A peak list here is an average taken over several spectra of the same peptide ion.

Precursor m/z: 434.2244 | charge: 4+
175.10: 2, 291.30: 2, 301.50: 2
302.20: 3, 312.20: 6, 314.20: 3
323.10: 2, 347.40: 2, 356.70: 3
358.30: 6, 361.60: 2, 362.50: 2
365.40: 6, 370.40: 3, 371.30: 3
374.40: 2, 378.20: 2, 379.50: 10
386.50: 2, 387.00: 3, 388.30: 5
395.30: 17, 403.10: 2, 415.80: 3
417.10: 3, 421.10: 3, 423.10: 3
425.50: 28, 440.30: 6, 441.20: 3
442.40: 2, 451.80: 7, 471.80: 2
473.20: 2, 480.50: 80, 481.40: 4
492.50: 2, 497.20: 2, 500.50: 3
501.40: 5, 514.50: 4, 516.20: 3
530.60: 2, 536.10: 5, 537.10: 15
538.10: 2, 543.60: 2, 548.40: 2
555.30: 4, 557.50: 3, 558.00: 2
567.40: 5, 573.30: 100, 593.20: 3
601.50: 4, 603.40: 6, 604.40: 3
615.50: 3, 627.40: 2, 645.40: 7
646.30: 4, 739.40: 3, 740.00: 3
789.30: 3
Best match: QKFEELGLWYQHR [0.99]
Modified residues: none; Elemental formula: C81H116N22O21; Organism: Schizosaccharomyces pombe
Assignments:
ion	m/z
y2	312.20
b6-H2O++	379.50
y5++	395.30
y3	440.30
y7++	480.50
y8++	537.10
y4	603.40
y4 isotope	604.40

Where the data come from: Biological source: Schizosaccharomyces pombe. Fragmented by CID. The fragment scans are low resolution (about ±0.5 m/z).